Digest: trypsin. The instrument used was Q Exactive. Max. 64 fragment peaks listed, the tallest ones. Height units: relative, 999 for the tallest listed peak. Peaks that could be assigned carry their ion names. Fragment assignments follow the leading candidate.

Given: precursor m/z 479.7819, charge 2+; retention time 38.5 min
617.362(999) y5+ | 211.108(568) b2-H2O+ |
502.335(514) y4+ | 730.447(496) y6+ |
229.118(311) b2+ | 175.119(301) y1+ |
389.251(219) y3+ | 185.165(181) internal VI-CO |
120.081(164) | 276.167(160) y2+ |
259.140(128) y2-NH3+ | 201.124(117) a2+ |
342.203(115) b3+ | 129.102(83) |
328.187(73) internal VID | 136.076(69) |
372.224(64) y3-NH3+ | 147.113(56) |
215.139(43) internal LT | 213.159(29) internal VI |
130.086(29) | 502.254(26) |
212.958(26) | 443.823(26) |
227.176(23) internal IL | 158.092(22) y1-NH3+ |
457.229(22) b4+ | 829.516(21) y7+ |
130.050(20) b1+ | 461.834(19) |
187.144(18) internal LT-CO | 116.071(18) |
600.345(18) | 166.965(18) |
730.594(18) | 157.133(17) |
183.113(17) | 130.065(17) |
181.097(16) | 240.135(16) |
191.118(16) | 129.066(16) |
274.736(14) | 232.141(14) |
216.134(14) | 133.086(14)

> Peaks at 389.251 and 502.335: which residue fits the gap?
The distance between the peaks is 113.084, which fits the residue mass of leucine or isoleucine (L/I), 113.084.

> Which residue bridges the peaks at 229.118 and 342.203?
That is a gap of 113.085, so it matches leucine or isoleucine (L/I) (residue mass 113.084).

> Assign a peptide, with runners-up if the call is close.
- [+42.0106]-SVIDILTR [99%]

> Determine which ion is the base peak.
m/z 617.362: y5+, the last 5 residues (DILTR), charge 1+.

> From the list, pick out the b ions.
b1, b2, b3 and b4.